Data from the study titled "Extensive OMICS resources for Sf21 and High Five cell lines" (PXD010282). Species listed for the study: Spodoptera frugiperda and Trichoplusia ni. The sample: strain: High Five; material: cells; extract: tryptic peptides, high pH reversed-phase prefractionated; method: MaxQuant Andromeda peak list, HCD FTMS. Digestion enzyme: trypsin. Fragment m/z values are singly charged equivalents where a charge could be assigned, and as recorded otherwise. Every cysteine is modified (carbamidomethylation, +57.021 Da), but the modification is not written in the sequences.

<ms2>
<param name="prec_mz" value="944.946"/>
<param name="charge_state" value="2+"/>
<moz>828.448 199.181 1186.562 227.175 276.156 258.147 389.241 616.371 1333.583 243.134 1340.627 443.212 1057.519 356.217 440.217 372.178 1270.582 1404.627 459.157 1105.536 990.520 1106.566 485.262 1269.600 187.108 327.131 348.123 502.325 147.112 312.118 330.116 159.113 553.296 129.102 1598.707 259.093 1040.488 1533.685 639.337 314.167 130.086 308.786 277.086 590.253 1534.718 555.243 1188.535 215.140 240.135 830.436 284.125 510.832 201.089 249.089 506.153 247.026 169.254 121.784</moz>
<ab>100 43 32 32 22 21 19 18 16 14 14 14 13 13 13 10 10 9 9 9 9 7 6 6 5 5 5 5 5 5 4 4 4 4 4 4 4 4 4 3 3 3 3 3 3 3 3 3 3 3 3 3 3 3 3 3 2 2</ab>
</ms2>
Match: ILEEAM[Oxidation]ENDPDNLIEK
Conf.: 0.99
Matched intensity: 82%; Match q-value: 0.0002; Organism: Trichoplusia ni; Residues the ladder does not order: N8-D9, P10-D11
Peak assignments:
mz,ion
147.11,y1
276.16,y2
389.24,y3
502.33,y4
616.37,y5
828.45,y7
1057.52,y9
1186.56,y10
1333.58,y11
1404.63,y12
1533.69,y13
227.18,b2
356.22,b3
485.26,b4
129.10,y1-H2O
130.09,y1-NH3
258.15,y2-H2O
1040.49,y9-NH3
1269.60,y11-CH4SO
1340.63,y12-CH4SO
639.34,b6-CH4SO
199.18,a2
201.09,int(EA)
215.14,int(LE-CO)
243.13,int(LE)
249.09,int(M[Oxidation]E-CO)
259.09,int(EE)
277.09,int(M[Oxidation]E)
327.13,int(NDP)
348.12,int(EAM[Oxidation])
372.18,int(LEE)
440.22,int(PDNL)
443.21,int(LEEA)
506.15,int(M[Oxidation]END)
553.30,int(PDNLI)